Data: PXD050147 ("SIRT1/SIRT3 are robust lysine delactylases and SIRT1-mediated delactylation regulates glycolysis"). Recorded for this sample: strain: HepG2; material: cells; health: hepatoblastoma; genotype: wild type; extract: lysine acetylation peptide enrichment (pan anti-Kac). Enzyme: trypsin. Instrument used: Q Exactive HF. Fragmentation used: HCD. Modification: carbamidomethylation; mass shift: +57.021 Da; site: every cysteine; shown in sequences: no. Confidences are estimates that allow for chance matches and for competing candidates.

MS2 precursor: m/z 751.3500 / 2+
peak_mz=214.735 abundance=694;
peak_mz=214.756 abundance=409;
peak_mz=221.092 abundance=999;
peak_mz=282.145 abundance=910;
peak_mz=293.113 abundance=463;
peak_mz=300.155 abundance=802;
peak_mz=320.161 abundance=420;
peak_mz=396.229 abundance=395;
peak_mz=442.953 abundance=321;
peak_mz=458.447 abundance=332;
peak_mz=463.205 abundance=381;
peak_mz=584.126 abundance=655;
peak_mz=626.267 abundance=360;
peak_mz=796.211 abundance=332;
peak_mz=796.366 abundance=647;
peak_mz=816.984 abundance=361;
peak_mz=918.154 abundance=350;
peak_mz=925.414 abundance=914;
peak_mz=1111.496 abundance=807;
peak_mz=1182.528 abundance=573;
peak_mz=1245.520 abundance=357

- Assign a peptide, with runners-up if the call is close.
  YGVAWEK[Acetyl]YCQR
Chance of being right: 0.99

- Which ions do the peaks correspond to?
  221.09	b2+
282.15	internal EK[Acetyl]-H2O
300.16	internal EK[Acetyl]
320.16	b3+
463.21	y3+
626.27	y4+
796.37	y5+
925.41	y6+
1111.50	y7+
1182.53	y8+